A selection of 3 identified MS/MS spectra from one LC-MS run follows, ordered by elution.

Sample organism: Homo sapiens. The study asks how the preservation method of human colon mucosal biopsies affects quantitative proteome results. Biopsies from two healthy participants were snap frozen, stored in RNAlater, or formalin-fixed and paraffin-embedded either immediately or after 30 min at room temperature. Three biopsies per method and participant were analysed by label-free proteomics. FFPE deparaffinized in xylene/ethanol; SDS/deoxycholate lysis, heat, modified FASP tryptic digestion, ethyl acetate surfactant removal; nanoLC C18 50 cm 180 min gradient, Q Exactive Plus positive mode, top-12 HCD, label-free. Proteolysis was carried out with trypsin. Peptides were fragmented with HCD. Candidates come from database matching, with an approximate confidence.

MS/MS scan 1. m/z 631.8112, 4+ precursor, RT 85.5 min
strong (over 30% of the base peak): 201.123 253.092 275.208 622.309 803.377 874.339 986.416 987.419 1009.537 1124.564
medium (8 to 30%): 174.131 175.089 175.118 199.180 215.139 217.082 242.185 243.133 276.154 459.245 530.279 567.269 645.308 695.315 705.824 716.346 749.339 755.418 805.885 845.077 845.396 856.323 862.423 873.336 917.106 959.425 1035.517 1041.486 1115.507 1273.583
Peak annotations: 175.12 y1; 201.12 b2; 459.25 y3; 530.28 y4; 645.31 y5; 705.82 y13++; 716.35 y6; 749.34 y14++; 803.38 y7; 805.89 y15++; 862.42 y16++; 1273.58 y12
Candidates:
- SLLENDQLLSHGGQDLSADAFHR with an M+1 precursor 85%
Chemical formula: C107H167N33O38; Monoisotopic mass: 2522.2150 Da; From protein: Tuftelin-interacting protein 11 (TFIP11, Q9UBB9); Location: 457-479; Organism: Homo sapiens

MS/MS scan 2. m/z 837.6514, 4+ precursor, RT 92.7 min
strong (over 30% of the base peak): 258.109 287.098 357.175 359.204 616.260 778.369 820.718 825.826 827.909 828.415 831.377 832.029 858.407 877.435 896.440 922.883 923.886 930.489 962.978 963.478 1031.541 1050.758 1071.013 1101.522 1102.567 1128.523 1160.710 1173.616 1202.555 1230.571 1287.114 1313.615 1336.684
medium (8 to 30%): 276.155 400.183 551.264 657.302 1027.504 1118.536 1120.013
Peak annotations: 258.11 b3-H2O; 287.10 int GND; 357.18 b4-H2O; 400.18 int GNDI; 551.26 y10++; 657.30 y12++; 778.37 y14++; 820.72 y23+++; 827.91 y15++; 828.42 y15++ iso1; 858.41 y24+++; 877.44 y8; 962.98 y18++; 963.48 y18++ iso1; 1027.50 y19++; 1071.01 y20++; 1101.52 y10; 1120.01 y21-NH3++; 1128.52 y21++; 1230.57 y23++; 1287.11 y24++; 1313.62 y12
Candidates:
- TSSVGNDILGFDSEGNVVNKPDSHGGSLEWTK with an M+1 precursor 90%
Chemical formula: C143H220N40O53; Monoisotopic mass: 3345.5749 Da; From protein: GTP-binding protein 1 (GTPBP1, O00178); Location: 208-239; Organism: Homo sapiens

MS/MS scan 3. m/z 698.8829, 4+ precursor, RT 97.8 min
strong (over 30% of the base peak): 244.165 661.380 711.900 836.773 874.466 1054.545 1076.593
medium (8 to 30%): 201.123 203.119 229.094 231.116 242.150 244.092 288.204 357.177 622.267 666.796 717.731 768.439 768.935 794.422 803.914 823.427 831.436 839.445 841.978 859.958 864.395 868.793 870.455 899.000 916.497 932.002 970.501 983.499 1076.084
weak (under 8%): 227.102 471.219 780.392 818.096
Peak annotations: 227.10 int PE; 242.15 int LGA; 661.38 y12++; 711.90 y13++; 717.73 y19+++; 768.44 y14++; 768.94 y14++ iso1; 836.77 y23+++; 841.98 y15++; 874.47 y24+++; 899.00 y16++; 1076.08 y19++; 1076.59 y19++ iso1
Candidates:
- AVLGANDPEKNFLTTAIRPHGIFGPR with an M+1 precursor 90%
Chemical formula: C126H199N37O35; Monoisotopic mass: 2790.4929 Da; From protein: Sterol-4-alpha-carboxylate 3-dehydrogenase, decarboxylating (NSDHL, Q15738); Location: 182-207; Organism: Homo sapiens